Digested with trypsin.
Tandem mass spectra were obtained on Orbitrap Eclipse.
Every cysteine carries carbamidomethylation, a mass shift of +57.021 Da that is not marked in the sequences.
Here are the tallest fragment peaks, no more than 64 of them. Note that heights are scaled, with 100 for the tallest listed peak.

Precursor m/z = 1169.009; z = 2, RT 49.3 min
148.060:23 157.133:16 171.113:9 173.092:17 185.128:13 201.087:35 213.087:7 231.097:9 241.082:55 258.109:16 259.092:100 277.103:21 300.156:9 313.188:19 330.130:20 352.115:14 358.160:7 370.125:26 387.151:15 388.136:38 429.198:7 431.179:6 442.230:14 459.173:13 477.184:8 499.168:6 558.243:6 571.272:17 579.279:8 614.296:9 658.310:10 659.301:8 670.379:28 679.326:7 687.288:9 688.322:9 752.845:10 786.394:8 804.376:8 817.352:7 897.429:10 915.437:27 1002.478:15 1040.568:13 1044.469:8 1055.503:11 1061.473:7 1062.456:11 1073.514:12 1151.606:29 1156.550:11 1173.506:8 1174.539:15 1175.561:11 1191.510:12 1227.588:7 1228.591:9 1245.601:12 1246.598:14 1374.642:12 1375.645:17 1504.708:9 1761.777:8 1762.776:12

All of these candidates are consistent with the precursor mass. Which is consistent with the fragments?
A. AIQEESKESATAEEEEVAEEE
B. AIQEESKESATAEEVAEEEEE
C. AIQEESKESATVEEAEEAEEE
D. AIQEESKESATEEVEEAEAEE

Best fit: A
The matched b and y ions number 16 for A, 14 for B, 13 for C and 13 for D.

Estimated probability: 0.99
Ions assigned:
148.060 y1
157.133 a2
171.113 int VA
173.092 int AT
185.128 b2
201.087 int AE
258.109 int QE
259.092 y2-18
277.103 y2
300.156 int EVA
313.188 b3
330.130 int AEE
358.160 int EEV
387.151 int QEE
388.136 y3-18
429.198 int EEVA
431.179 int TAEE
442.230 b4
459.173 y4-18
477.184 y4
558.243 y5-18
571.272 b5
579.279 b11-17(2+)
614.296 b12-18(2+)
658.310 b6
687.288 y6-18
786.394 b7
897.429 b8-18
915.437 b8
1002.478 b9
1055.503 b10-18
1073.514 b10
1156.550 b11-18
1174.539 b11
1227.588 b12-18
1228.591 b12-17
1245.601 b12
1246.598 b12 13C
1374.642 b13
1375.645 b13 13C
1761.777 b16
1762.776 b16 13C